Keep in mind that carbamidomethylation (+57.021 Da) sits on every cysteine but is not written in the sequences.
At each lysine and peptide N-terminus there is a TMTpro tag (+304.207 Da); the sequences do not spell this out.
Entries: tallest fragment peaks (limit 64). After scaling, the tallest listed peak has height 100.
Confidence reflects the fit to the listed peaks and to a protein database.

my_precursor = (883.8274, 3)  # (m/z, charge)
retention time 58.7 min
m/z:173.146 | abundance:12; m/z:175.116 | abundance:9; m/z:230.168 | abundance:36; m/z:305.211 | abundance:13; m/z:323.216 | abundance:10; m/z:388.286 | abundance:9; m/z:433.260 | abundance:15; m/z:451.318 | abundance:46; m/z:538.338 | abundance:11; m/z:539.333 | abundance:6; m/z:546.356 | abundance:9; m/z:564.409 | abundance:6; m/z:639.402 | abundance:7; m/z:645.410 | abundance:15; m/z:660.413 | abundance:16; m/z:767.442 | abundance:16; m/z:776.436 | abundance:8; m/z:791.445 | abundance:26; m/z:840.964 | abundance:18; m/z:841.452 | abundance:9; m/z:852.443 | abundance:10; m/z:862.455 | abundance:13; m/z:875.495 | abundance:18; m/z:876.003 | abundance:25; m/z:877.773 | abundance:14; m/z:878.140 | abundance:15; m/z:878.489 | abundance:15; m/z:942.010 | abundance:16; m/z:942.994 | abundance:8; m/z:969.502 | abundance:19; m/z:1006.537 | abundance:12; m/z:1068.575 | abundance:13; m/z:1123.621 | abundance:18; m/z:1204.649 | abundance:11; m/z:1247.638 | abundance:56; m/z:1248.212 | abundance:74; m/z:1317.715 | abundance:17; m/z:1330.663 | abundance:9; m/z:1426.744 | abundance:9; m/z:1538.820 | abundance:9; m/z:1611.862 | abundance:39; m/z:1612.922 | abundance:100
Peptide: SGPVKLEFDVSDGATSK (prob. 0.90)
Chemical formula: C99[13C]21H196N22[15N]6O37
Theoretical neutral mass: 2648.4843 Da
Precursor mass error: -9.0 ppm
Explained intensity: 31%
Cleavages seen: 8 of 16
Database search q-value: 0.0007
From protein: Transforming acidic coiled-coil-containing protein 3 (TACC3, Q9Y6A5)
Location: 333-349
Protein's organism: Homo sapiens
Precursor neutral mass: 2648.460 Da
Order taken from the database: S1-K5, L6-E7, F8-D9, S11-D12, G13-A14
Assignments: 305.211 = whole tag | 451.318 = y1 | 538.338 = y2 | 539.333 = b5²⁺ | 639.402 = y3 | 660.413 = b7²⁺ | 767.442 = y5 | 791.445 = b9²⁺ | 875.495 = b11-H2O²⁺ | 876.003 = b11-NH3²⁺ | 878.140 = precursor-NH3³⁺ | 942.010 = b12²⁺ | 969.502 = y7 | 1068.575 = y8 | 1330.663 = y10

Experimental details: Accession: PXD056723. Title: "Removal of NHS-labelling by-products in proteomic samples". Species in the dataset: Homo sapiens and Bos taurus. Recorded for this sample: strain: Expi293; material: cell line tryptic peptides; treatment: Tris quench. Proteolysis was carried out with trypsin. Instrument: Orbitrap Ascend, HCD.